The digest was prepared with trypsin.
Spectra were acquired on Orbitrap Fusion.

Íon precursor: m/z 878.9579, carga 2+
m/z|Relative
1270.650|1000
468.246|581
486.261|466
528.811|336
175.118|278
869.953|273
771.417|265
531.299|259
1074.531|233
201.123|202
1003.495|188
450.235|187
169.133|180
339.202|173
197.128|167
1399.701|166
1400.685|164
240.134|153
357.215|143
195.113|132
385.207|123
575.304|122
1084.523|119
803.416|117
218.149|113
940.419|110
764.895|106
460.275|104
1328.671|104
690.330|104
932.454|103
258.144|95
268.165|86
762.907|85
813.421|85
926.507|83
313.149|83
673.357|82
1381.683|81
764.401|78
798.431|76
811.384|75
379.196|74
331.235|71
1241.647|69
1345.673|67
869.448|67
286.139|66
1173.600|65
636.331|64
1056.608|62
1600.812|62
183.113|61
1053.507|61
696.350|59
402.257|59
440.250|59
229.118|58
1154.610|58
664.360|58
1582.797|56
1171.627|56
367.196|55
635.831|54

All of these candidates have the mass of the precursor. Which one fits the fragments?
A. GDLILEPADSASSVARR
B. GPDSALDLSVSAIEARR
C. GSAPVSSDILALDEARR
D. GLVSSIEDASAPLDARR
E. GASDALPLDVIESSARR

C. A count of matched b and y ions gives 4 for A, 4 for B, 10 for C, 5 for D and 4 for E.

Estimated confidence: 95%
Labelled peaks: 175.118 y1; 268.165 internal-APV; 313.149 b4; 402.257 y3; 528.811 y9 2+; 531.299 y4; 673.357 y12 2+; 762.907 y14-NH3 2+; 771.417 y14 2+; 798.431 y15-NH3 2+; 813.421 y7-NH3; 869.953 p-H2O 2+; 926.507 y8-NH3; 1056.608 y9; 1154.610 y10-NH3; 1171.627 y10; 1241.647 y11-NH3; 1328.671 y12-NH3; 1582.797 b16
Another precursor seems to contribute: EVKEPVAAEIDDELAK, 2+, precursor 878.45. Ions: 218.149 y2; 229.118 b2; 331.235 y3; 357.215 b3; 460.275 y4; 575.304 y5; 690.330 y6; 803.416 y7; 932.454 y8; 1003.495 y9; 1074.531 y10; 1173.600 y11; 1270.650 y12; 1399.701 y13